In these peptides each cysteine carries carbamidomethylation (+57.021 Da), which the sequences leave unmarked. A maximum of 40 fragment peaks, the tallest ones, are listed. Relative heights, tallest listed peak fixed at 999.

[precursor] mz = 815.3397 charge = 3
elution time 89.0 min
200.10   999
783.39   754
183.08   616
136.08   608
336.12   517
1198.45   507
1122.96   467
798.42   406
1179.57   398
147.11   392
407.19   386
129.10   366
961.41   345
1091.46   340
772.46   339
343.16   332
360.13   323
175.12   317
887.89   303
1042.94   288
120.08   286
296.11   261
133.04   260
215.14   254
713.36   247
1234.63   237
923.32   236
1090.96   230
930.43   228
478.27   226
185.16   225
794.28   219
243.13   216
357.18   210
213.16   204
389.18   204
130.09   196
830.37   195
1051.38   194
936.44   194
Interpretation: AQCYM(+15.99)DTEQYEEAVRDYEK [0.90]
PTMs: oxidation on M5 | Molecular formula: C102H150N26O40S2 | Calculated monoisotopic mass: 2442.9944 Da | Intensity explained: 44% | Cleavages seen: 6 of 18 | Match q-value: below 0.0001 | Protein: DnaJ homolog subfamily C member 7 (DNAJC7, Q99615) | Species: Homo sapiens | Precursor neutral mass: 2442.997 Da | Stretches of unproven order: A1-Q2, T7-E18
Marked peaks: b2 at 200.10, b2-NH3 at 183.08, imm(Y) at 136.08, y17++ at 1122.96, y1 at 147.11, y1-H2O at 129.10, y15++ at 961.41, y17-CH4SO++ 13C at 1091.46, b3 at 360.13, y14++ at 887.89, y16++ at 1042.94, imm(C(cam)) at 133.04, y17-CH4SO++ at 1090.96, y1-NH3 at 130.09, y13++ at 830.37

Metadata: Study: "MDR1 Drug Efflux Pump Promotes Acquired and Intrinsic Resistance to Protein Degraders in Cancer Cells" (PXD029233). The sample was taken from Homo sapiens. Conditions of this sample: strain: SUM159; material: cancer cells; resistance: MZ1-resistant; extract: total proteome. Digested with trypsin. Fragmentation = HCD.